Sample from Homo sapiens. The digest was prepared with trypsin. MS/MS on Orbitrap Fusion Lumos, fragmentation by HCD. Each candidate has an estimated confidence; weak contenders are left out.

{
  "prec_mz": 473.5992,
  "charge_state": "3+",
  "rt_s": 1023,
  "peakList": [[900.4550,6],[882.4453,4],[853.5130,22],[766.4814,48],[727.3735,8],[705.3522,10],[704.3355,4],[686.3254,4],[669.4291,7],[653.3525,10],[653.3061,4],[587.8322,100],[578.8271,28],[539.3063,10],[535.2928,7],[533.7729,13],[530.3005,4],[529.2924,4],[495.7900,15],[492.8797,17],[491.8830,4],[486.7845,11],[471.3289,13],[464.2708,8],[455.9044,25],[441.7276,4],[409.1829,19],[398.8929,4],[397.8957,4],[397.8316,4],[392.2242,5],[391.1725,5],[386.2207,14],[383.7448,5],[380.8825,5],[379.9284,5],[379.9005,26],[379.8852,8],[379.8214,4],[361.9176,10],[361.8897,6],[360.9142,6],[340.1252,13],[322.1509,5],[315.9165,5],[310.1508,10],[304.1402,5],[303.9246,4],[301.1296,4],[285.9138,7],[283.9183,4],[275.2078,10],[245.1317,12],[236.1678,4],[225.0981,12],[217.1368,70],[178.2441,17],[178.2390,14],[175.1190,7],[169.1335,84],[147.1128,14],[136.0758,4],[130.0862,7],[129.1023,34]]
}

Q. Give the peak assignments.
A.
| m/z | ion |
|---|---|
| 147.1128 | y1 |
| 275.2078 | y2 |
| 471.3289 | y4 |
| 236.1678 | y4++ |
| 669.4291 | y6 |
| 766.4814 | y7 |
| 383.7448 | y7++ |
| 853.5130 | y8 |
| 495.7900 | y9++ |
| 539.3063 | y10++ |
| 587.8322 | y11++ |
| 392.2242 | y11+++ |
| 653.3525 | y12++ |
| 245.1317 | b2 |
| 653.3061 | b6 |
| 129.1023 | y1-H2O |
| 130.0862 | y1-NH3 |
| 486.7845 | y9-H2O++ |
| 530.3005 | y10-H2O++ |
| 578.8271 | y11-H2O++ |
| 217.1368 | a2 |
| 225.0981 | int SH |
| 304.1402 | int PSH-H2O |
| 322.1509 | int PSH |
| 409.1829 | int PSHS |

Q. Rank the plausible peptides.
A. LMPSHSPPTPVKK
Confidence in the match: firm